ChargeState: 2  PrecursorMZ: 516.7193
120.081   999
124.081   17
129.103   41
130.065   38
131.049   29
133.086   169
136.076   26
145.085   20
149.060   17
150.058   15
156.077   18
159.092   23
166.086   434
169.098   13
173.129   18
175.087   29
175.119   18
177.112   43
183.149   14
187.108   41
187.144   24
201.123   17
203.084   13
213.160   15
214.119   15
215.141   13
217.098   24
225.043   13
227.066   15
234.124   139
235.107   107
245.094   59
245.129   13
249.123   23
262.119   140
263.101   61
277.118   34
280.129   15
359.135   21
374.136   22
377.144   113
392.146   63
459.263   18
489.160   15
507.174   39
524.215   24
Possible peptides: {"NFDFEDVF": "90%"}
Elemental formula: C49H61N9O16
Matched intensity: 74%
Bond coverage: 4 of 7
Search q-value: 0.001
From protein: NADH dehydrogenase [ubiquinone] 1 alpha subcomplex subunit 9, mitochondrial (Ndufa9, Q9DC69)
Neutral mass: 1031.424 Da
Peptide ends: one end was not made by the enzyme
Residues whose order the peaks leave open: N1-F2, E5-V7
Peak identities: 120.081 [Imm-F]; 166.086 [y1]; 234.124 [a2]; 235.107 [int. FD-CO]; 245.094 [b2-NH3]; 249.123 [int. FE-CO]; 262.119 [b2]; 263.101 [int. FD]; 277.118 [int. FE]; 359.135 [b3-H2O]; 374.136 [int. DFE-H2O]; 377.144 [b3]; 392.146 [int. DFE]; 507.174 [int. DFED]; 524.215 [b4]

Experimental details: The sample under study is from Mus musculus. Proteolysis: trypsin. Acquisition details: instrument Q Exactive HF, fragmentation HCD.